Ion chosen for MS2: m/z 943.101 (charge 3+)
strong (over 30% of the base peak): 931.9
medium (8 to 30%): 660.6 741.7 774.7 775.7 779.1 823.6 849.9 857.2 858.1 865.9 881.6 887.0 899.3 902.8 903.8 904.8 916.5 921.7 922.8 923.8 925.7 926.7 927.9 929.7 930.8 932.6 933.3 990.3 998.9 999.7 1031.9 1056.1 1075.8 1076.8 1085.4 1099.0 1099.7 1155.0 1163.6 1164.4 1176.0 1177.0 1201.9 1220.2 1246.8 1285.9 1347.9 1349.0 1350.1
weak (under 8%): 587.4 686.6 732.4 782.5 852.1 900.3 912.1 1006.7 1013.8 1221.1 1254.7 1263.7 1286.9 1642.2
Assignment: EEMIESIHESSHATNTQQDSIGVER [90%]
Elemental formula: C114H183N35O47S; Theoretical neutral mass: 2826.2726 Da; Bond coverage: 4 of 24; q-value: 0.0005; Neutral mass: 2826.281 Da; Residues the ladder does not order: E1-E5, S6-I7, H8-T14, N15-T16, Q17-R25
Fragment annotation: [(1246.8, "y11"), (998.9, "y18++"), (1099.0, "y20++"), (899.3, "b16++"), (782.5, "b14-H2O++"), (857.2, "y23+++ or y16-NH3++")]

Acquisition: Taxonomy: Selaginella moellendorffii. The sample: run type: fraction series; material: green tissue; extract: native protein extract, size exclusion chromatography; fraction: SEC fraction 26. Proteins were cut into peptides with trypsin. Which instrument? Orbitrap Fusion Lumos. Expect fragment mass errors of up to 0.5 m/z.